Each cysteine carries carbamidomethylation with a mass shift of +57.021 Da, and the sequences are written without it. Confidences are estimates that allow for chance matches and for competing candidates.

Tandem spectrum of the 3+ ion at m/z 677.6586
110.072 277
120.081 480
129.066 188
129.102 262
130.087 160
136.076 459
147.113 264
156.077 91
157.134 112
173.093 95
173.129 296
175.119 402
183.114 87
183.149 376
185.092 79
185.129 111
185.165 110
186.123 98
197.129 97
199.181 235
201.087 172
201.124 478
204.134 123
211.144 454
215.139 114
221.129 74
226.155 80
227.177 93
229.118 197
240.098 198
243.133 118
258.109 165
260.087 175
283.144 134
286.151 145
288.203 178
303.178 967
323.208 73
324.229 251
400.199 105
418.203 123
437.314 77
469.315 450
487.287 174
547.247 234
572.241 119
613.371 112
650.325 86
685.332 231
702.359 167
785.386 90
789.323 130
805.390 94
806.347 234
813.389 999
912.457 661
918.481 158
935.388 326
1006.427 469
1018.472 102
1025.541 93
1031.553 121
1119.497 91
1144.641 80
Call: VYHGDLQVLAEQMEDQR
Reliability: 99%
Mods: none
Chemical formula: C86H135N25O30S
Calculated mass: 2029.9527 Da
Error: +0.6 ppm
Explained intensity: 54%
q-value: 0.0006
Neutral mass: 2029.954 Da
Residues the ladder does not order: V1-H3, G4-D5, Q12-M13
Assigned peaks: 813.389 is b7+, 303.178 is y2+, 912.457 is b8+, 201.124 is int. DL-CO, 1006.427 is y8+, 136.076 is Imm-Y, 175.119 is y1+, 935.388 is y7+, 110.072 is Imm-H, 806.347 is y6+, 547.247 is y4+, 685.332 is b6+, 240.098 is int. EQ-H2O, 229.118 is int. DL, 201.087 is int. AE, 258.109 is int. EQ, 286.151 is y2-NH3+, 789.323 is y6-NH3+, 418.203 is y3+, 572.241 is b5+, 157.134 is int. LA-CO, 185.129 is int. LA, 400.199 is b3+, 173.093 is int. AE-CO, 1025.541 is b9+

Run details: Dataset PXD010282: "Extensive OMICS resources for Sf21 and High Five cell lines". Species listed for the study: Spodoptera frugiperda and Trichoplusia ni. The sample: strain: Sf21; material: cells; extract: tryptic peptides, high pH reversed-phase prefractionated; method: MaxQuant Andromeda peak list, HCD FTMS. Protease used: trypsin. Note that fragments of known charge are reported as if singly charged.